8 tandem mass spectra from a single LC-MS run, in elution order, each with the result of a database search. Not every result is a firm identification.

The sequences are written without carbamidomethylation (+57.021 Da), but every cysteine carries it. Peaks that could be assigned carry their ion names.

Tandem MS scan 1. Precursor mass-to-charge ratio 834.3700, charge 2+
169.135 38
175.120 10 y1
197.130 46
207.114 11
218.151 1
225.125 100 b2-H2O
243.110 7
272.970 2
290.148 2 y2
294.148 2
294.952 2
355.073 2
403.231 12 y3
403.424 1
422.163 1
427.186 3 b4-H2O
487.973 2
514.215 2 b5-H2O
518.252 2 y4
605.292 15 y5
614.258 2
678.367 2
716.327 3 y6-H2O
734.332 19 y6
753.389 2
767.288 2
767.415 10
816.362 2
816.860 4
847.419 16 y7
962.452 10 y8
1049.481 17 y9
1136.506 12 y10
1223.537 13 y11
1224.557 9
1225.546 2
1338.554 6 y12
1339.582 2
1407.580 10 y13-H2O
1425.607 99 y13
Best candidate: (ac)-ISSDSSSDIESDLDR
Conf.: 0.99
Bonds covered: 13 of 14 | Observed mass: 1666.725 Da

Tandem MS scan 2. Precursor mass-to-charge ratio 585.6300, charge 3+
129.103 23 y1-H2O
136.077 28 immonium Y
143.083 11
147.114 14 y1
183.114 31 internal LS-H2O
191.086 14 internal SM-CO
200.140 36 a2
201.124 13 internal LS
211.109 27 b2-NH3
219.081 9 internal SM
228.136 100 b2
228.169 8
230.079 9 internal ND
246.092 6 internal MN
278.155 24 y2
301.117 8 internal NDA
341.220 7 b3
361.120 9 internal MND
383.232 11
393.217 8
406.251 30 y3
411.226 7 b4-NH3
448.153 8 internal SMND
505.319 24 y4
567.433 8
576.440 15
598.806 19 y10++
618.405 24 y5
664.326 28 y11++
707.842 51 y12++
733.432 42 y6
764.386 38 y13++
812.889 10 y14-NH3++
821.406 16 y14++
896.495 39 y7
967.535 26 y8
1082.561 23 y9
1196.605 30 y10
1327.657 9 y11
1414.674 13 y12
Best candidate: LNLSMNDAYDIVKMK
Conf.: 0.90
Bonds covered: 14 of 14 | Observed mass: 1753.868 Da

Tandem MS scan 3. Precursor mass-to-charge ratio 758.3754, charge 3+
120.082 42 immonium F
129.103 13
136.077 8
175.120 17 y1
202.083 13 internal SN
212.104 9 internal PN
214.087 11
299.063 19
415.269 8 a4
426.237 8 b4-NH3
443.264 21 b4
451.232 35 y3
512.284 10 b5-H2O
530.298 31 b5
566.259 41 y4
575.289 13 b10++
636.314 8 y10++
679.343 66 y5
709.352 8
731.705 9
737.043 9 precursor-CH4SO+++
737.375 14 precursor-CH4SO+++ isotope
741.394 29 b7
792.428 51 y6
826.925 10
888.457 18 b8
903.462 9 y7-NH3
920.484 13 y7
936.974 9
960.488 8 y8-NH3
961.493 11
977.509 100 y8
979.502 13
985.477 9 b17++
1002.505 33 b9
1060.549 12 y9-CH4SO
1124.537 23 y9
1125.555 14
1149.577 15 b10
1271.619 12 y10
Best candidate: KSNISPNFNFM(ox)GQLLDFER
Conf.: 0.99
Bonds covered: 14 of 18 | Observed mass: 2272.104 Da

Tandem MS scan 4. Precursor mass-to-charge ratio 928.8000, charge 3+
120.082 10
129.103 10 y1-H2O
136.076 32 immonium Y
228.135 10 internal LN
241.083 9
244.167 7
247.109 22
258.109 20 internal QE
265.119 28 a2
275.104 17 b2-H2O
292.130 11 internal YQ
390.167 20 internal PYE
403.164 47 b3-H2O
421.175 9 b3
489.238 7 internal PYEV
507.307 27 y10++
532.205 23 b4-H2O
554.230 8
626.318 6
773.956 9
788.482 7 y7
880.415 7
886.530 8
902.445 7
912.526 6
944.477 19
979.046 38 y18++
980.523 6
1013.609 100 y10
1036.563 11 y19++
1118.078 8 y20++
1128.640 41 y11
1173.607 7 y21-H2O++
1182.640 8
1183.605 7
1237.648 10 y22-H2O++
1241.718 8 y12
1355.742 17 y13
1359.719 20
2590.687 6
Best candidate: EYQEYN(deam)PYEVLNLDPGATVAEIKK
Conf.: 0.75
Lower-ranked matches: EYQEYNPYEVLNLDPGATVAEIKK via the M+1 peak 0.10
The extra dalton could be deamidation or an isotope peak.
Observed mass: 2783.378 Da

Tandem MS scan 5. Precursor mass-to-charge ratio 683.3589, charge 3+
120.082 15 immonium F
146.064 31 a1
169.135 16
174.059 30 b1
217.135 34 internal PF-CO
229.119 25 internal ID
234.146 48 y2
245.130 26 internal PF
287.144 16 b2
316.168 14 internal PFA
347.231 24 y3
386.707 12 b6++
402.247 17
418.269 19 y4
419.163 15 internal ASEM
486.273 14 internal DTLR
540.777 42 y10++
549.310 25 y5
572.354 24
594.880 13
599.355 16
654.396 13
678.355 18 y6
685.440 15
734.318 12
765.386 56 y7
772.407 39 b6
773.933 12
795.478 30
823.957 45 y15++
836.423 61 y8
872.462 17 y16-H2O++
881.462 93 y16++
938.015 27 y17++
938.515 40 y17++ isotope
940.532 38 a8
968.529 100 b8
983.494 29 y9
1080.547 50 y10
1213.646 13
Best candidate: (ac)-MIDTLRPVPFASEMAISK
Conf.: 0.99
Bonds covered: 13 of 17 | Observed mass: 2047.055 Da

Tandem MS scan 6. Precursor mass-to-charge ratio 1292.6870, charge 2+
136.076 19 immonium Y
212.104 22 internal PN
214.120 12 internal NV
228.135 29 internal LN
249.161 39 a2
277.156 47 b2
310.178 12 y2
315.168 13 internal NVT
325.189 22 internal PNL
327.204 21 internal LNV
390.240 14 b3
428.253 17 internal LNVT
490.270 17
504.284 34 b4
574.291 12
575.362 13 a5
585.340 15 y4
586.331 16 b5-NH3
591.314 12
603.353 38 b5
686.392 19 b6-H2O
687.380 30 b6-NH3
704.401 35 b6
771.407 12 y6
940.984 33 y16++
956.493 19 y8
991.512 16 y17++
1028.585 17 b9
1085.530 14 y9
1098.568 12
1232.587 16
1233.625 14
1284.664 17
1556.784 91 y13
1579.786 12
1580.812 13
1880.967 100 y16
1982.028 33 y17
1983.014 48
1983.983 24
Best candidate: YILNVTPNLPNLFENAGEFKYK
Conf.: 0.99
Bonds covered: 11 of 21 | Observed mass: 2583.359 Da

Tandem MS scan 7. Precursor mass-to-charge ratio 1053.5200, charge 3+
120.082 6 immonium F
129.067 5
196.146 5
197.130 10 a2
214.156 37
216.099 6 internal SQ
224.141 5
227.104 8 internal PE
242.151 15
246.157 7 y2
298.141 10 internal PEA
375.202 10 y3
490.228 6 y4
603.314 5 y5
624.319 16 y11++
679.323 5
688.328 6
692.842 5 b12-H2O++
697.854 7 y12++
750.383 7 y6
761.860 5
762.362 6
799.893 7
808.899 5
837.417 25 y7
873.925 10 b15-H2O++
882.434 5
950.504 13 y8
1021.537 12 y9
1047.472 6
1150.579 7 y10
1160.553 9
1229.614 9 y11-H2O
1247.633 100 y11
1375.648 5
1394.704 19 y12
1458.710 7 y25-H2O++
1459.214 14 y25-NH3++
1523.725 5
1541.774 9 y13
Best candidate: (pyro)-QIPISDHWSQNLSQFFPEAISFIDEAR
Conf.: 0.99
Bonds covered: 12 of 26 | Observed mass: 3157.538 Da

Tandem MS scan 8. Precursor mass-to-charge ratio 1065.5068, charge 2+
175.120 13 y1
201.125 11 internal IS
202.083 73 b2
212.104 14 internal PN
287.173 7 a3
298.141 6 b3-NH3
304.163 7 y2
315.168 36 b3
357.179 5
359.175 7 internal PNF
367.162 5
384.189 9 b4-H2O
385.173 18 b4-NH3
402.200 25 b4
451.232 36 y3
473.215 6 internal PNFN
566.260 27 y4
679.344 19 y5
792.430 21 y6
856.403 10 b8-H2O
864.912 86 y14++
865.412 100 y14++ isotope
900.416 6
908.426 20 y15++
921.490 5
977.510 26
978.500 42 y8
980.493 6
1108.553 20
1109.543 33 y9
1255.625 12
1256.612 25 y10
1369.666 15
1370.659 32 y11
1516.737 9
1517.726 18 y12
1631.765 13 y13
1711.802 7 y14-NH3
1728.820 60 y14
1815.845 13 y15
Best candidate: SNISPNFNFMGQ(deam)LLDFER
Conf.: 0.60
Lower-ranked matches: SNISPN(deam)FNFMGQLLDFER 0.25; SNISPNFN(deam)FMGQLLDFER 0.10
The doubt is over which residue is modified.
Observed mass: 2128.999 Da

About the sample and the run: The sample under study is from Homo sapiens. Proteolysis: trypsin. Ion dissociation was performed by HCD.